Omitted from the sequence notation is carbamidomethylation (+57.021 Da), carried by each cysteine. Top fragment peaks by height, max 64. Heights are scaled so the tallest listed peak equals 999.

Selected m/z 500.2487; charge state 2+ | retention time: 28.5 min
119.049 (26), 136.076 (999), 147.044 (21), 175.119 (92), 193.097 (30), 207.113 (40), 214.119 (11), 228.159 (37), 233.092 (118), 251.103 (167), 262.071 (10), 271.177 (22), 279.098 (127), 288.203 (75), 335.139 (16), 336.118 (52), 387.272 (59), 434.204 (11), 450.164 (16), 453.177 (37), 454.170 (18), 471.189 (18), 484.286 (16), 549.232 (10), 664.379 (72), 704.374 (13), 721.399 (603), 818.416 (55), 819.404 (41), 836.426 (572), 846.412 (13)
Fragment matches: y1 175.119 | y2 288.203 | y3 387.272 | y5 664.379 | y6 721.399 | y7 836.426 | b2 279.098 | b3 336.118 | y2-NH3 271.177 | y4-NH3 484.286 | y6-NH3 704.374 | y7-H2O 818.416 | y7-NH3 819.404 | a2 251.103 | int. NV 214.119 | int. GYNV 434.204 | int. DGYN 450.164 | Y immonium 136.076
Plausible peptides:
1. YDGYNVLR	near certain, 99%
PTMs: none; Calculated monoisotopic mass: 998.4821 Da; Bond coverage: 6 of 7; Neutral mass: 998.483 Da; Stretches of unproven order: Y4-N5

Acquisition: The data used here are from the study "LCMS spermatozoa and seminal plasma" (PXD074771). Origin (species): Equus caballus. Paired proteomic comparison of seminal plasma and spermatozoa fractions obtained from the same ejaculates of adult stallions. The aim is to compare abundance-based functional specialization between the two semen compartments. Recorded for this sample: material: seminal plasma. The sample was digested using trypsin. Fragmentation: HCD; instrument: Q Exactive HF.